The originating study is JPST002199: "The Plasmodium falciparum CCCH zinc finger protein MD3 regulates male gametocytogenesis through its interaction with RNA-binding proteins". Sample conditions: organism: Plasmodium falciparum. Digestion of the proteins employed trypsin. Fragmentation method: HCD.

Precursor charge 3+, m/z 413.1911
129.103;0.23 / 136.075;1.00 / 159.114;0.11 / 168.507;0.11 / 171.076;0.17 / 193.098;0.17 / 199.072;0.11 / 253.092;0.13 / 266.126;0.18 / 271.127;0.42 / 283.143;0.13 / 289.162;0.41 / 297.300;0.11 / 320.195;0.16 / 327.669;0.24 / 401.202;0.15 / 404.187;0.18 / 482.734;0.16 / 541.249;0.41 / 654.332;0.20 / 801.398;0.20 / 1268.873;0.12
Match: ESGYFLHDNR
P(correct): 0.99
Alternatives: none
Chemical formula: C54H76N16O18
Bonds covered: 6 of 9
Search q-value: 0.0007
Residues whose order the peaks leave open: E1-G3, N9-R10
Identified fragments:
129.103;0.23 [?] / 136.075;1.00 [imm(Y)] / 159.114;0.11 [?] / 168.507;0.11 [?] / 171.076;0.17 [?] / 193.098;0.17 [?] / 199.072;0.11 [b2-H2O] / 253.092;0.13 [int(HD)] / 266.126;0.18 [?] / 271.127;0.42 [y4^2] / 283.143;0.13 [?] / 289.162;0.41 [y2] / 297.300;0.11 [?] / 320.195;0.16 [?] / 327.669;0.24 [y5^2] / 401.202;0.15 [y6^2] / 404.187;0.18 [y3] / 482.734;0.16 [y7^2] / 541.249;0.41 [y4] / 654.332;0.20 [y5] / 801.398;0.20 [y6] / 1268.873;0.12 [?]